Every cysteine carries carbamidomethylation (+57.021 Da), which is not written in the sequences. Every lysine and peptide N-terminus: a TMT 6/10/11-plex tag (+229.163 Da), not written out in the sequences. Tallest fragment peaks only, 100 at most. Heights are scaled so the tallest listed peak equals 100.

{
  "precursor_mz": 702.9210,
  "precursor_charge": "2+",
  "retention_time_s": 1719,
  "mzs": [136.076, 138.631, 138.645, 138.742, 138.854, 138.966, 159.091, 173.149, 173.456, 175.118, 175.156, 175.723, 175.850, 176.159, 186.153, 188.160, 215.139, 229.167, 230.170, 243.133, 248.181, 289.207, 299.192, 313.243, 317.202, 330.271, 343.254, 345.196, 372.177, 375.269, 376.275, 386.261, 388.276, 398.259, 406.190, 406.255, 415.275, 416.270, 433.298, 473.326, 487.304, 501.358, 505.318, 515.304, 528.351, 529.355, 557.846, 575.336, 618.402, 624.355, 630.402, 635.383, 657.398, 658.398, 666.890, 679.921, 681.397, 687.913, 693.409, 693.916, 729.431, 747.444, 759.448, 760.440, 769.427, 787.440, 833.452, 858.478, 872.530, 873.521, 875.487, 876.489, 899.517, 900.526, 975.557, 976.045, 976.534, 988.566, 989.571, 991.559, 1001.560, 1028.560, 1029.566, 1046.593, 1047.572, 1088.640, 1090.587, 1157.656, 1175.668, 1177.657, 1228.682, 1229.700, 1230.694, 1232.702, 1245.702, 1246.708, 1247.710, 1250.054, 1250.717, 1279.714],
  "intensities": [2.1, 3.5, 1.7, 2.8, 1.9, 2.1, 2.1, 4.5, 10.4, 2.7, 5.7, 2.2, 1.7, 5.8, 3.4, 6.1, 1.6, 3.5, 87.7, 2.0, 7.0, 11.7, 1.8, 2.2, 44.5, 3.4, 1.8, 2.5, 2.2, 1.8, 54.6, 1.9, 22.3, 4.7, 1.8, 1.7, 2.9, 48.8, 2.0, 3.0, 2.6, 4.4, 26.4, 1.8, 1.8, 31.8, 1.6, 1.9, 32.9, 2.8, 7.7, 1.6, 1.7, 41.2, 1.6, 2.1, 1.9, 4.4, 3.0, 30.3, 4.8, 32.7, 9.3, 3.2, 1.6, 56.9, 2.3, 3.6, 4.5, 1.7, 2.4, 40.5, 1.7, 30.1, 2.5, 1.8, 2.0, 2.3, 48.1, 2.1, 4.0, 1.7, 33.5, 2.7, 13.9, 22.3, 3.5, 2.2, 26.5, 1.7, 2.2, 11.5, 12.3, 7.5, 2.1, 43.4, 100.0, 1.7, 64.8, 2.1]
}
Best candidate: SVLEELEK
Probability correct: 0.99
PTMs: only the fixed ones | Chemical formula: C57[13C]8H111N11[15N]2O20 | Precursor mass error: -0.2 ppm | Intensity explained: 62% | From protein: Hypersensitive-induced response protein 4 (HIR4, Q9FHM7) | Location: 129-136 | Taxon: Arabidopsis thaliana | Residues whose order the peaks leave open: none
Fragment ions: 376.275 y1, 505.318 y2, 618.402 y3, 747.444 y4, 876.489 y5, 989.571 y6, 1088.640 y7, 317.202 b1, 416.270 b2, 529.355 b3, 658.398 b4, 787.440 b5, 900.526 b6, 1029.566 b7, 487.304 y2-18, 729.431 y4-18, 858.478 y5-18, 398.259 b2-18, 769.427 b5-18, 289.207 a1, 388.276 a2, 501.358 a3, 630.402 a4, 759.448 a5, 872.530 a6, 693.916 parent-18^2+, 215.139 int LE-28, 243.133 int LE, 372.177 int LEE, 230.170 whole tag

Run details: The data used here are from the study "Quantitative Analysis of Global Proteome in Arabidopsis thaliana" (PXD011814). The sample under study is from Arabidopsis thaliana. Recorded for this sample: material: seedling. Digestion was done with trypsin. Instrument = Q Exactive; fragmentation = HCD.